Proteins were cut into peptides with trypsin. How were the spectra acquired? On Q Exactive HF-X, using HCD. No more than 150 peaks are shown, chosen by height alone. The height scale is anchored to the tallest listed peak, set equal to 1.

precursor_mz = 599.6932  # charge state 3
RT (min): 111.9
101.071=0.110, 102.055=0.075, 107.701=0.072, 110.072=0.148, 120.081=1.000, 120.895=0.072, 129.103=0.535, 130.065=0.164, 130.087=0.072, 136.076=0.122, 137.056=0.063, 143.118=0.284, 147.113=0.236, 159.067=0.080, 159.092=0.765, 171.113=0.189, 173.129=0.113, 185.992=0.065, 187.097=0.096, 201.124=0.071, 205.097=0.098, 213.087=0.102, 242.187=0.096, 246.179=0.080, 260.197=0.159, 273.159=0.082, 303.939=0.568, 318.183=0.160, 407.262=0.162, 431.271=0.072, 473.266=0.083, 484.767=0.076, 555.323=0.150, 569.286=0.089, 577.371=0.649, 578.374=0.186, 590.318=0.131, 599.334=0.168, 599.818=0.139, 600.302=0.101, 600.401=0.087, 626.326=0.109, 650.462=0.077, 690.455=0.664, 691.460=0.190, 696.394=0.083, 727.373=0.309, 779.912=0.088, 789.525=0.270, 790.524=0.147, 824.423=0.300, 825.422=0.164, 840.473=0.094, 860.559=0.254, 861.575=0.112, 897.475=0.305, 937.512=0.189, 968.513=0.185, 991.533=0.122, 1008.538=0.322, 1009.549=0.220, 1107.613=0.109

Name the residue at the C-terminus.
K (lysine).

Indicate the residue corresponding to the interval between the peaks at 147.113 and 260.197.
The gap is 113.084, which matches leucine or isoleucine (L/I), residue mass 113.084.

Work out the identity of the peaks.
147.11 = y1 +K, 260.20 = y2 +L, 407.26 = y3 +F, 577.37 = y5 +GI, 690.46 = y6 +L, 789.53 = y7 +V, 860.56 = y8 +A, 555.32 = b5, 824.42 = b8 +PDG, 937.51 = b9 +L, 1008.54 = b10 +A, 1107.61 = b11 +V, 129.10 = y1-H2O, 130.09 = y1-NH3, 242.19 = y2-H2O, 318.18 = b6-NH3 2+, 991.53 = b10-NH3, 143.12 = internal AV-CO, 171.11 = internal AV, 213.09 = internal PD, 101.07 = Q immonium, 120.08 = F immonium, 578.37 = y5 iso1, 691.46 = y6 iso1, 790.52 = y7 iso1, 825.42 = b8 iso1, 1009.55 = b10 iso1

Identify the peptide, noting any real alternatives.
KAVQQPDGLAVLGIFLK
ID confidence: almost certain, 99%
Other contenders: none close

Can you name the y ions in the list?
y1, y2, y3, y5, y6, y7 and y8.

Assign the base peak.
The peak at m/z 120.081 is the ion F immonium, which here means the immonium ion of phenylalanine.

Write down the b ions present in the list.
b5, b8, b9, b10 and b11.